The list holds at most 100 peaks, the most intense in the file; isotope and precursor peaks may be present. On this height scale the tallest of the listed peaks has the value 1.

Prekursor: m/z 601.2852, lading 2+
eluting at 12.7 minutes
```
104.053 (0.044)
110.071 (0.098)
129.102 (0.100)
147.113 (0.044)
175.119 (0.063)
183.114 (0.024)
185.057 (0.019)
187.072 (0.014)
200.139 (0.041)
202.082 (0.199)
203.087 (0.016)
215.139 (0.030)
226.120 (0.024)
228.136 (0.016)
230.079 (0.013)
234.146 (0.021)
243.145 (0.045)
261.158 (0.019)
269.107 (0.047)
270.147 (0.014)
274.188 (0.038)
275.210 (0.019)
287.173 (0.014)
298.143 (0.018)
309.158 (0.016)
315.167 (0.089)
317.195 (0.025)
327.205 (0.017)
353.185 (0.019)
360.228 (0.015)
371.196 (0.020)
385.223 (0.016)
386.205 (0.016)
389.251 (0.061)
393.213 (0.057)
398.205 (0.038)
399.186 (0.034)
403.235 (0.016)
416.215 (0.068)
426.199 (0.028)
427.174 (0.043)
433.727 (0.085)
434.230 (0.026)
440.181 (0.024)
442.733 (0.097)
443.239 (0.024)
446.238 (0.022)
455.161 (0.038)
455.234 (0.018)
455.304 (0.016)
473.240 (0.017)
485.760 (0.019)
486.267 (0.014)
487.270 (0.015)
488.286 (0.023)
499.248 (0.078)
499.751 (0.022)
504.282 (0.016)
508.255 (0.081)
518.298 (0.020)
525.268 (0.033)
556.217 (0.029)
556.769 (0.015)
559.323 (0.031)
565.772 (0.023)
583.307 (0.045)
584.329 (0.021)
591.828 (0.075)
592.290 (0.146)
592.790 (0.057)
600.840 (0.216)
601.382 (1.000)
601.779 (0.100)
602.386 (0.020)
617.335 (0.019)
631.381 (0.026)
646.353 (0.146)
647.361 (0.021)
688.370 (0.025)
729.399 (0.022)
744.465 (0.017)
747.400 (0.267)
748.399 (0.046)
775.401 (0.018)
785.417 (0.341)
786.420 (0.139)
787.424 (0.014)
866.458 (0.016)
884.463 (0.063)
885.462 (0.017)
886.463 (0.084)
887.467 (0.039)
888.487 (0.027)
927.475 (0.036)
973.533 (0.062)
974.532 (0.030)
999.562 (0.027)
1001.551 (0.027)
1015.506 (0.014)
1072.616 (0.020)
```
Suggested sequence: ADMHTSIEAAR 99%
Modified residues: none
Monoisotopic mass: 1200.5557 Da
Precursor error: +0.1 ppm
Matched intensity: 30%
Protein's organism: Cellulophaga lytica
Residues whose order the peaks leave open: none
Fragment assignments: 104.053 = immonium M; 110.071 = immonium H; 175.119 = y1+; 187.072 = b2+; 315.167 = y6-NH3++; 317.195 = y3+; 433.727 = y8-H2O++; 434.230 = y8-H2O++ iso1; 442.733 = y8++; 443.239 = y8++ iso1; 446.238 = y4+; 499.248 = y9-H2O++; 499.751 = y9-H2O++ iso1; 508.255 = y9++; 556.217 = b5+; 556.769 = y10-H2O++; 559.323 = y5+; 565.772 = y10++; 592.290 = precursor-H2O++; 592.790 = precursor-H2O++ iso1; 646.353 = y6+; 647.361 = y6+ iso1; 729.399 = y7-H2O+; 747.400 = y7+; 748.399 = y7+ iso1; 866.458 = y8-H2O+; 884.463 = y8+; 885.462 = y8+ iso1; 1015.506 = y9+

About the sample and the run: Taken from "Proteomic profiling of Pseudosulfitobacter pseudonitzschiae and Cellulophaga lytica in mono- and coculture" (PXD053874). Species in the dataset: Cellulophaga lytica and Pseudosulfitobacter pseudonitzschiae. Recorded for this sample: material: cells from agar colonies; medium: RMAR agar (1.2% agar). Digestion enzyme: trypsin. Spectra were recorded on Orbitrap Exploris 480 using HCD fragmentation.